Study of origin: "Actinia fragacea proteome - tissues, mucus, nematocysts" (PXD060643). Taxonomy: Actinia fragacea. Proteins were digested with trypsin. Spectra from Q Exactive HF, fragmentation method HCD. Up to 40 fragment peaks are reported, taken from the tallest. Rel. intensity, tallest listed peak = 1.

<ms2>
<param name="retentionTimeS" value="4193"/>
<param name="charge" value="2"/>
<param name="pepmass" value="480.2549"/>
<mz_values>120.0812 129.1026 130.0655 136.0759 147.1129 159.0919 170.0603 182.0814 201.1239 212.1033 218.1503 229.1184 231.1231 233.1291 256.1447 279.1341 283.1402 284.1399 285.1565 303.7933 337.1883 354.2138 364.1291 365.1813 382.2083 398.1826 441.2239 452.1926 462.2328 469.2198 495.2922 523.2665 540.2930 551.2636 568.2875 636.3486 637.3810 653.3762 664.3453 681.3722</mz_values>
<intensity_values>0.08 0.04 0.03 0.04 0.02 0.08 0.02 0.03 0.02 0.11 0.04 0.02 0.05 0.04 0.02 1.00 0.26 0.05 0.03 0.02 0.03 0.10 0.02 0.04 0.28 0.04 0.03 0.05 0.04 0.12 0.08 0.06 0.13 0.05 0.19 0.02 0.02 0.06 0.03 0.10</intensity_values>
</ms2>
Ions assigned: 182.0814 = y(1), 279.1341 = y(2), 284.1399 = b(2), 398.1826 = b(3), 469.2198 = b(4), 568.2875 = b(5), 681.3722 = b(6), 452.1926 = b(4)-17, 551.2636 = b(5)-17, 664.3453 = b(6)-17, 256.1447 = a(2), 441.2239 = a(4), 540.2930 = a(5), 653.3762 = a(6), 212.1033 = internal PN, 283.1402 = internal PNA, 285.1565 = internal NAV, 382.2083 = internal PNAV, 495.2922 = internal PNAVI, 136.0759 = immonium Y, 159.0919 = immonium W
Leading candidate: WPNAVIPY
Estimated confidence: confident, 99%
Calculated mass: 958.4913 Da; Share of listed intensity explained: 80%; Bond coverage: 6 of 7; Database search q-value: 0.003; Termini: one end was not made by the enzyme; Order not shown by the fragments: W1-P2